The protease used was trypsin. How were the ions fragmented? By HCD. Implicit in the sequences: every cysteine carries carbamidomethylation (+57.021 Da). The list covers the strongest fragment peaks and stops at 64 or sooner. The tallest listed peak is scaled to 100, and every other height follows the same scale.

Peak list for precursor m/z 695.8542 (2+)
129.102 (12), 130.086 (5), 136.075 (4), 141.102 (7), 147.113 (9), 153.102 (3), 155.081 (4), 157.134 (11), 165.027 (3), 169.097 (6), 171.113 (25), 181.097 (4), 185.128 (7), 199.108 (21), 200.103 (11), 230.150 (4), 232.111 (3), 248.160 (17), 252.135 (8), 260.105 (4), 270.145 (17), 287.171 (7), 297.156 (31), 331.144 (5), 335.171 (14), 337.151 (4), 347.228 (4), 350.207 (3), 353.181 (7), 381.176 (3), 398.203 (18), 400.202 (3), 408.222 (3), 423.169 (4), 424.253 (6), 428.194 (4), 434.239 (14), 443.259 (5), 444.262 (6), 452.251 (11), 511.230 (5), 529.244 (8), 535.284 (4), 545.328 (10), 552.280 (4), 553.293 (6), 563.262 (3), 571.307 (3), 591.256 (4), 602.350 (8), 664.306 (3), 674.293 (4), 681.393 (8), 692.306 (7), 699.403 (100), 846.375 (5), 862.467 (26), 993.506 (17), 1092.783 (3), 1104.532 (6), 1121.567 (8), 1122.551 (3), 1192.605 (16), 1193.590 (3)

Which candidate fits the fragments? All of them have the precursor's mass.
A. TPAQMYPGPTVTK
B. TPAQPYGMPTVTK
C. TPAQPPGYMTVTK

A fits best.

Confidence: high, 99%
Explained peaks: y1-H2O = 129.10, y1-NH3 = 130.09, imm Y = 136.08, PA-CO internal = 141.10, y1 = 147.11, PG internal = 155.08, PA internal = 169.10, a2 = 171.11, b2-H2O = 181.10, b2 = 199.11, AQ internal = 200.10, y2-H2O = 230.15, QM-CO internal = 232.11, y2 = 248.16, b3-H2O = 252.14, QM internal = 260.11, b3 = 270.15, PAQ internal = 297.16, AQM internal = 331.14, y3 = 347.23, y7(2+) = 350.21, PGPT internal = 353.18, b4-NH3 = 381.18, b4 = 398.20, QMY internal = 423.17, PAQM internal = 428.19, PGPTV internal = 452.25, b5-H2O = 511.23, b5 = 529.24, y5 = 545.33, y10-H2O(2+) = 552.28, PGPTVT internal = 553.29, PAQMY internal = 591.26, y6 = 602.35, b6-H2O = 674.29, y7-H2O = 681.39, b6 = 692.31, y7 = 699.40, b8 = 846.38, y8 = 862.47, y9 = 993.51, y10-NH3 = 1104.53, y10 = 1121.57, y11 = 1192.61